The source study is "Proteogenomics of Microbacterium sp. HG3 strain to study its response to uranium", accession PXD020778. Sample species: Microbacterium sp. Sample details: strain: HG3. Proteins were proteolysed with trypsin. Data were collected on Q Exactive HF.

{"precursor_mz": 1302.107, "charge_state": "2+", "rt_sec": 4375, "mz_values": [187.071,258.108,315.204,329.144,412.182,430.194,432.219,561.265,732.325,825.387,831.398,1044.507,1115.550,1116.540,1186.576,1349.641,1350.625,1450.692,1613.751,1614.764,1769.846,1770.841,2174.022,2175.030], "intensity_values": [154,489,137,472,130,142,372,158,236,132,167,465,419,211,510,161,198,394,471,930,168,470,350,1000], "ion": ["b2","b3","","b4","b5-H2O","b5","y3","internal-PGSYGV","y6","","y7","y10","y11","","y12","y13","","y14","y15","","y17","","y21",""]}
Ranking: {"DAAATPGSYGVYTYAAGGVVNADQER": "firm, 99%"}
Modified residues: none; Formula: C112H167N31O41; Monoisotopic mass: 2602.1936 Da; Explained intensity: 63%; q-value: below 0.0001; Neutral mass: 2602.199 Da